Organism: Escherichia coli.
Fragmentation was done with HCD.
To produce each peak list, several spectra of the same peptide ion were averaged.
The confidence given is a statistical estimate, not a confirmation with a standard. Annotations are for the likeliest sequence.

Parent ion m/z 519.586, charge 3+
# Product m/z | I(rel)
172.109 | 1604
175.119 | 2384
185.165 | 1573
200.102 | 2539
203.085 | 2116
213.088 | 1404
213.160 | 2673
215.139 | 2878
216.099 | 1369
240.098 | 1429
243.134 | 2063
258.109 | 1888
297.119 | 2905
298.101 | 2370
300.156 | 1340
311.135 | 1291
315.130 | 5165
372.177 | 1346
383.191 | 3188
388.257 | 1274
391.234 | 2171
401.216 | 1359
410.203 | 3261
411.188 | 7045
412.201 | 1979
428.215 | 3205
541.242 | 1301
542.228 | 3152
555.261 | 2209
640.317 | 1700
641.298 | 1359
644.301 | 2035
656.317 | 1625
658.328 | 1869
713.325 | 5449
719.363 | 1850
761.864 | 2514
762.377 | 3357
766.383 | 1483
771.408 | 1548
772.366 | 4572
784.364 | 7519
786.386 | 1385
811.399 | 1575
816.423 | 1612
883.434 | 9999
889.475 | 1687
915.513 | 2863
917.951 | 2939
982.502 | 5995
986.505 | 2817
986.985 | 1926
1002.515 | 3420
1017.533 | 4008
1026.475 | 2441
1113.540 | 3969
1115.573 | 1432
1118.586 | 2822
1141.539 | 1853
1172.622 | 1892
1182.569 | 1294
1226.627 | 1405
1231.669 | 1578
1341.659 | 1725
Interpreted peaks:
555.261  y4
656.317  y5 +T
713.325  y6 +G
784.364  y7 +A
883.434  y8 +V
982.502  y9 +V
200.102  b2 +QA
315.130  b3 +D
428.215  b4 +L
297.119  b3-H2O
298.101  b3-NH3
410.203  b4-H2O
411.188  b4-NH3
172.109  a2
300.156  int ADL
Match: QADLM[+15.9949]VVAGTC[+57.0215]FTK
Chance of being right: 0.99
Runners-up: none in contention
Modifications: oxidation on M5 and carbamidomethylation on C11
Monoisotopic mass: 1555.7375 Da
Matched intensity: 37%
Bonds covered: 9 of 13